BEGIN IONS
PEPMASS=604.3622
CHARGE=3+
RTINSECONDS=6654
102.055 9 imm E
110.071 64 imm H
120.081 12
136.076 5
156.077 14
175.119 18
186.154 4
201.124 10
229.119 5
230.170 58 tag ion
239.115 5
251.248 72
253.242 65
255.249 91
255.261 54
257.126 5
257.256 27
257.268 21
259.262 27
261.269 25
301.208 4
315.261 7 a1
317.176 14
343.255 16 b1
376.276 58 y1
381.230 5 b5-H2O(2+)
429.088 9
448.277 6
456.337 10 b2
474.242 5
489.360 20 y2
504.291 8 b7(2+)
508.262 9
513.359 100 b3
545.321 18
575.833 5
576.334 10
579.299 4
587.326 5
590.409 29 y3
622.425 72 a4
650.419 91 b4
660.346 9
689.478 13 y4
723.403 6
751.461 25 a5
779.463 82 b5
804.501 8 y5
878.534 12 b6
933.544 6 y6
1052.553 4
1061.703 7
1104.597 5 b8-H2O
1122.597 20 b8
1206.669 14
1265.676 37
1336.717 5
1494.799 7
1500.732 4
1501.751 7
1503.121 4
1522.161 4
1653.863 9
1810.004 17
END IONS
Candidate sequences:
1. (tmt)-LLGHEVEDVTIK(tmt)	99%
Mods: a TMT 6/10/11-plex tag on the N-terminus and a TMT 6/10/11-plex tag on K12
Formula: C76[13C]8H141N17[15N]2O24
Theoretical neutral mass: 1810.0606 Da
Matched intensity: 51%
Backbone bonds with an ion: 11 of 11
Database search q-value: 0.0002
Measured neutral mass: 1810.065 Da

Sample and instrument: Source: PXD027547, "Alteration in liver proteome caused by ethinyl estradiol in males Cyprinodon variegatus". Taxon: Cyprinodon variegatus. The sample: run type: fraction series; material: liver; sex: male; TMT mix: 5 ethinyl estradiol 100 ng/L pools and 5 solvent control (DMSO) pools; time: 7 days exposure. Cleavage enzyme: trypsin. Mass spectrometer used: LTQ Orbitrap Elite.